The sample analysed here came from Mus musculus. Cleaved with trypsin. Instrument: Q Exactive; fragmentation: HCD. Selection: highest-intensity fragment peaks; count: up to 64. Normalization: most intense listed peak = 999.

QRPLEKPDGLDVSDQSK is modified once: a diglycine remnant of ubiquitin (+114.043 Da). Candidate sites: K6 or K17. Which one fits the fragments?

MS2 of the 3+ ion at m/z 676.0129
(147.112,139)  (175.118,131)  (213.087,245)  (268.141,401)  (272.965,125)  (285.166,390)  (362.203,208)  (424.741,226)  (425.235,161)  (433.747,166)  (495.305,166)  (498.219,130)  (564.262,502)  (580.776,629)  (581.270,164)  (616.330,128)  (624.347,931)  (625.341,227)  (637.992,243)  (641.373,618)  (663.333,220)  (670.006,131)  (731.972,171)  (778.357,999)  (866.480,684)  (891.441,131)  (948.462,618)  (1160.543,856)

With the modification on K6 there is a fit to y7 at 778.357, b6 at 866.480 and y11 at 1160.543; with it on K17 there is not. Localized to K6: QRPLEK[GG]PDGLDVSDQSK.

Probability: 0.99
Fragment assignments:
mz,ion
147.11,y1
213.09,int PD
268.14,b2-NH3
285.17,b2
362.20,y3
424.74,b6-H2O^2+
425.24,b6-NH3^2+
433.75,b6^2+
495.31,b4
498.22,int PDGLD
564.26,y5
580.78,y11^2+
616.33,b10-NH3^2+
624.35,b5
663.33,y6
670.01,p-H2O^3+
778.36,y7
866.48,b6
891.44,y8
948.46,y9
1160.54,y11